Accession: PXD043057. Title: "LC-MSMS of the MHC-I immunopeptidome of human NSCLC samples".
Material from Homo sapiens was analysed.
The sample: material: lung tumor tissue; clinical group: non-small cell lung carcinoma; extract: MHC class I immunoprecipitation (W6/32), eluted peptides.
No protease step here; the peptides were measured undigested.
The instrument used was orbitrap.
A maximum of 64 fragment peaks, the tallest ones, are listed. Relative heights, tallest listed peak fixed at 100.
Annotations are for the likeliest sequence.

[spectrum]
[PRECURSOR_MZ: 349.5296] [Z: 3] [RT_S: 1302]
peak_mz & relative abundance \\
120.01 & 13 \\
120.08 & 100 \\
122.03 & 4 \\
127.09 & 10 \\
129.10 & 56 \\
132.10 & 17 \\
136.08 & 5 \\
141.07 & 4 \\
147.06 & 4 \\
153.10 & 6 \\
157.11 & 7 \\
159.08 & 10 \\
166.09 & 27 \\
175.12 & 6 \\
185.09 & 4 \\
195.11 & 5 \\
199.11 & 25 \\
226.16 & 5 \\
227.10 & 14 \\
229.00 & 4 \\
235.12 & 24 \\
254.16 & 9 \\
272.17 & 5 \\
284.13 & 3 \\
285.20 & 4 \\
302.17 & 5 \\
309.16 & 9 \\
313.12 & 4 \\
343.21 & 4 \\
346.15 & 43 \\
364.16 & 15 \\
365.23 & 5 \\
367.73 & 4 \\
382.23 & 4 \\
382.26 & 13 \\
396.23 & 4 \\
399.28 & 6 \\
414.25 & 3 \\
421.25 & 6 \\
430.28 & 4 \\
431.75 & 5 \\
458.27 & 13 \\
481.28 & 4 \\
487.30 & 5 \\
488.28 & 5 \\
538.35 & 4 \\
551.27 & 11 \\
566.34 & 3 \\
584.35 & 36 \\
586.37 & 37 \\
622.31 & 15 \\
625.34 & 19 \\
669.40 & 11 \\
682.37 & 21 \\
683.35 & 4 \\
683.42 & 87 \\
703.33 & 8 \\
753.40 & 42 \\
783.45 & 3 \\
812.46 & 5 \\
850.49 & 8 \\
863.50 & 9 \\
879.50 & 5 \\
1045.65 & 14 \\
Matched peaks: 302.17 is y3 +PSV, 458.27 is y4 +R, 586.37 is y5 +K, 683.42 is y6 +P, 812.46 is y7 +E, 235.12 is b2 +HP, 364.16 is b3 +E, 346.15 is b3-H2O, 382.26 is internal PKR, 566.34 is internal PKRPS
Rank 1: HPEPKRPSV
Estimated confidence: 0.99
Modified residues: none
Elemental formula: C46H75N15O13
Monoisotopic mass: 1045.5669 Da
Error: +0.1 ppm
Cleavages seen: 5 of 8
Protein: Ras-associated and pleckstrin homology domains-containing protein 1 (RAPH1, Q70E73)
Position in protein: 989-997
Species: Homo sapiens
Measured neutral mass: 1045.567 Da
Residues whose order the peaks leave open: H1-P2, P7-V9